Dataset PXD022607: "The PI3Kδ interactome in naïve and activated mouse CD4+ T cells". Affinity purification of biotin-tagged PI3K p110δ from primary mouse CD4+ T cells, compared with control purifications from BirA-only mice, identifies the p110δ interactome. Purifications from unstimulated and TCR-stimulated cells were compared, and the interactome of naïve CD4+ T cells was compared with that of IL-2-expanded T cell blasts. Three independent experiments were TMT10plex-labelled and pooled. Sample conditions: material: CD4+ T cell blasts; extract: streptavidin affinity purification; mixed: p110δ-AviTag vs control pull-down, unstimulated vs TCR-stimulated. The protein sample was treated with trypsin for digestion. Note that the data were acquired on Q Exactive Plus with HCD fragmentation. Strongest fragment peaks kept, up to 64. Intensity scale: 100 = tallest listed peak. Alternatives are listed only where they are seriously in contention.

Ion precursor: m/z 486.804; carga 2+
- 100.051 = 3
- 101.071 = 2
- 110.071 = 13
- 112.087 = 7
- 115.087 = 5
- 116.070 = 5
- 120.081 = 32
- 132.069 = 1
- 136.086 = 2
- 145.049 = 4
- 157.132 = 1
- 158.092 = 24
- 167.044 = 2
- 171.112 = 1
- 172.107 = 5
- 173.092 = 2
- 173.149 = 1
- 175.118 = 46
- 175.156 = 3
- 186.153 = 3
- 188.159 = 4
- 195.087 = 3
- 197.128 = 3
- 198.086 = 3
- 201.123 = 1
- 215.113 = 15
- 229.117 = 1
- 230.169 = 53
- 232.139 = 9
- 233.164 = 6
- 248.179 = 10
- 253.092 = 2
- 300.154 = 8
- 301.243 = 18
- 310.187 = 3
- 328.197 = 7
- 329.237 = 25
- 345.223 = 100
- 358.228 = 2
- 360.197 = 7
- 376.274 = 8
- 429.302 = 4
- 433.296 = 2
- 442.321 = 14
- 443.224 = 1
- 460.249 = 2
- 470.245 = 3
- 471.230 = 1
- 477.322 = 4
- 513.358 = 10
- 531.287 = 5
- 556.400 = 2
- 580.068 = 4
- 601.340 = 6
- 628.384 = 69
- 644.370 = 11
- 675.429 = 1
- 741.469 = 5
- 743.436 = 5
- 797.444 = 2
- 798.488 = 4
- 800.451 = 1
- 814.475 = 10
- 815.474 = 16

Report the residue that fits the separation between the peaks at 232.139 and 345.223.
With a residue mass of 113.084, leucine or isoleucine (L/I) matches the gap of 113.084.

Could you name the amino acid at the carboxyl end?
R (arginine).

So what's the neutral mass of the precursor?
With 1.00728 as the proton mass, (m/z − 1.00728) × 2 = 971.593 Da.

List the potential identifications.
[TMT6plex]-VLADLGR (secure)

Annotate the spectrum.
112.087  immonium R-NH3
158.092  y1-NH3
171.112  internal-LG
175.118  y1
201.123  internal-DL-CO
215.113  y2-NH3
229.117  internal-DL
230.169  cleaved tag
232.139  y2
300.154  internal-LAD
301.243  a1
328.197  y3-NH3
329.237  b1
345.223  y3
442.321  b2
443.224  y4-NH3
460.249  y4
513.358  b3
531.287  y5
628.384  b4
644.370  y6
741.469  b5
798.488  b6

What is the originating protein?
Signal recognition particle subunit SRP54 (Srp54, P14576), residues 2 to 8 (not unique: other genes encoding it, 2).